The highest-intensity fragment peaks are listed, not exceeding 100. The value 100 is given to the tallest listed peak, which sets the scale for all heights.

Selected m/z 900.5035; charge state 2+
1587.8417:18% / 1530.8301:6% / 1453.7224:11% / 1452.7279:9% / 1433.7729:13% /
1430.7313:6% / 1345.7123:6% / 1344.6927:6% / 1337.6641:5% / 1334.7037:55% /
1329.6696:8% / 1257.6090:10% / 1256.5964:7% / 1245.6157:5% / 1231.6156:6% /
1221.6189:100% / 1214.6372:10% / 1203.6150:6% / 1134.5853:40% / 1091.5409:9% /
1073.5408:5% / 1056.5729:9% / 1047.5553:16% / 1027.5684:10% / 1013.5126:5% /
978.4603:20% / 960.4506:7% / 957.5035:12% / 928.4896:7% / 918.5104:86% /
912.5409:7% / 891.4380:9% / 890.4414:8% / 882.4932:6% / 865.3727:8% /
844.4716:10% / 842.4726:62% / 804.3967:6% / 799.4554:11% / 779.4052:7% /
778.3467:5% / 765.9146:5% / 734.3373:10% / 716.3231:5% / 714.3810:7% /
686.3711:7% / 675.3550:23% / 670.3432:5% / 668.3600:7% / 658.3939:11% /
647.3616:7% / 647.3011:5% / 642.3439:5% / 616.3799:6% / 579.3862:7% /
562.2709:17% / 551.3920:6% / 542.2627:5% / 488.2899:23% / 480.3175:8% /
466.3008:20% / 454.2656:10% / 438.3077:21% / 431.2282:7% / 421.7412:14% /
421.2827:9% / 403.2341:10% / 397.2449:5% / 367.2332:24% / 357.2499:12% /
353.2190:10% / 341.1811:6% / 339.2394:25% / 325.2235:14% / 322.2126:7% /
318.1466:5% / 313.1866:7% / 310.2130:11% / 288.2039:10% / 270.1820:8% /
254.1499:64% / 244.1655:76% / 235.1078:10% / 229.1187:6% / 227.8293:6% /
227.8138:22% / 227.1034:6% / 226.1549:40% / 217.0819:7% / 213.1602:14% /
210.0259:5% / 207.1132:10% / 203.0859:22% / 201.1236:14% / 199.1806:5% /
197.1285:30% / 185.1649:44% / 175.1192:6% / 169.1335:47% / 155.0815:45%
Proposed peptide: IVGPVLSSEPYGIMLPK
Estimated confidence: 99%
Mods: none
Intensity explained: 54%
Backbone bonds with an ion: 12 of 16
Stretches of unproven order: I1-V2, P10-Y11, G12-I13, P16-K17
What each peak is:
- a2, 185.16
- b2, 213.16
- y2-H2O, 226.15
- y2, 244.17
- internal VGP, 254.15
- b3, 270.18
- internal PVL, 310.21
- internal PYG, 318.15
- y3-H2O, 339.24
- internal VGPV, 353.22
- y3, 357.25
- b4, 367.23
- internal PVLS, 397.24
- internal PYGI, 431.23
- a5, 438.31
- b5, 466.30
- y4, 488.29
- a6, 551.39
- internal PYGIM, 562.27
- b6, 579.39
- y6, 658.39
- internal PYGIML, 675.36
- y14 2+, 765.91
- b9, 882.49
- y8, 918.51
- y9, 1047.56
- y10, 1134.59
- y11-H2O, 1203.62
- y11, 1221.62
- y12, 1334.70
- y13, 1433.77
- y14, 1530.83
- y15, 1587.84

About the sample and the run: The protease here was trypsin. Analysis was carried out on Orbitrap Exploris 240.